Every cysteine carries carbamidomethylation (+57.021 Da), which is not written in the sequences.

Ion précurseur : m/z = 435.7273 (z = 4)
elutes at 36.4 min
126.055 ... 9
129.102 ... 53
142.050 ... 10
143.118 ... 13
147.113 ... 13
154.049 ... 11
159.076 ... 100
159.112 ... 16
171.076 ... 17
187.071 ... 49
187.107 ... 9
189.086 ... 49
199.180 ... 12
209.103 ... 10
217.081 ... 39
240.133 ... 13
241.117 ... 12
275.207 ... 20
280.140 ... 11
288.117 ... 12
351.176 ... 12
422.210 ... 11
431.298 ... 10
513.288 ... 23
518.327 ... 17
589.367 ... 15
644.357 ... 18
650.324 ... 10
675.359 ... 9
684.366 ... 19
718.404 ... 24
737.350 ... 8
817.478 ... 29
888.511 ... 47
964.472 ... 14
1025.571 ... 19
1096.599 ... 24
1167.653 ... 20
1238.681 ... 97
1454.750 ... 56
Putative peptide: N(deam)AVSEAAAHAVEASGVKK 95%
PTMs: deamidation on N1; Formula: C73H122N22O27; Precursor mass error: -2.8 ppm; Matched intensity: 84%; Cleavages seen: 15 of 17; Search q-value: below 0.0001; Observed mass: 1738.880 Da; Order not shown by the fragments: N1-A2, G15-V16
Fragment annotation:
129.102	y1-H2O
147.113	y1
159.076	a2
159.112	int. VS-CO
187.071	b2
187.107	int. VS
189.086	int. SE-CO
209.103	int. AH
217.081	int. SE
275.207	y2
280.140	int. AAH
288.117	int. SEA
351.176	int. AAAH
431.298	y4
513.288	y10++
518.327	y5
589.367	y6
675.359	y14-H2O++
684.366	y14++
718.404	y7
817.478	y8
888.511	y9
1025.571	y10
1096.599	y11
1167.653	y12
1238.681	y13
1454.750	y15

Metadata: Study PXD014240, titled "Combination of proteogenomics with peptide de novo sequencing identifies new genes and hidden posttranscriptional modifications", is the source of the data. The sample under study is from Sordaria macrospora. Recorded for this sample: strain: R19027 (wild type); genotype: wild type; genome: PRJNA391581; material: mycelium; time: 7 days; medium: BMM liquid medium; method: trypsin digestion, pH 8. Cleavage enzyme: trypsin.